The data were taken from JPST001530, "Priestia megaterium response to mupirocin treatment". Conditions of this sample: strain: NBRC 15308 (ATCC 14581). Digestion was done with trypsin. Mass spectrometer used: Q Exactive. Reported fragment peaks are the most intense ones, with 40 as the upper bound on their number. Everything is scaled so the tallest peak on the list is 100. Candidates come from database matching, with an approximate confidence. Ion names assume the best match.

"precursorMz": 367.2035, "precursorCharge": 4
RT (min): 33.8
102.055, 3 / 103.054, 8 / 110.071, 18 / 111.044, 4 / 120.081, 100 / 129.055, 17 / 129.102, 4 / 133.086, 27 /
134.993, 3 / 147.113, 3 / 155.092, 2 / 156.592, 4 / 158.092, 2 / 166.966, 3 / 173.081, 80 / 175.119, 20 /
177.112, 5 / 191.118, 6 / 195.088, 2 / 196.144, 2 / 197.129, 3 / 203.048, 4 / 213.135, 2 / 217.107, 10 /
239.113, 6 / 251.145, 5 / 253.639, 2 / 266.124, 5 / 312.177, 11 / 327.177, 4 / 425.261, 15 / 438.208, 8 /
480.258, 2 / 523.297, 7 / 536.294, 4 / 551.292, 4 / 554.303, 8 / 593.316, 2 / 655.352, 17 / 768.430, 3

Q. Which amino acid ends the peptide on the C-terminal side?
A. Arginine, written R.

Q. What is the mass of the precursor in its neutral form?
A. The value is 1464.785 Da, the product of (m/z − 1.00728) and 4.

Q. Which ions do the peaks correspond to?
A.
* 175.119 = y1 +R
* 312.177 = y2 +H
* 156.592 = y2^2+
* 425.261 = y3 +L
* 213.135 = y3^2+
* 554.303 = y4 +E
* 655.352 = y5 +T
* 768.430 = y6 +I
* 158.092 = y1-NH3
* 536.294 = y4-H2O
* 191.118 = a2
* 239.113 = internal TH
* 266.124 = internal HQ
* 438.208 = internal ATHQ
* 480.258 = internal THQI
* 102.055 = Imm-E
* 110.071 = Imm-H
* 120.081 = Imm-F

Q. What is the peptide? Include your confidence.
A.
- FATHQIITELHR (near certain)

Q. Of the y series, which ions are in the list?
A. y1, y2, y3, y4, y5 and y6.

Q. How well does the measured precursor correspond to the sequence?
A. Taking 367.2032 as the calculated m/z, the error equals +0.8 ppm.

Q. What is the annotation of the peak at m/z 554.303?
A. m/z: 554.303 | Ion: y4 | Description: the last 4 residues (ELHR), charge 1+

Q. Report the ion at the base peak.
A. The peak at m/z 120.081 is Imm-F: the immonium ion of phenylalanine.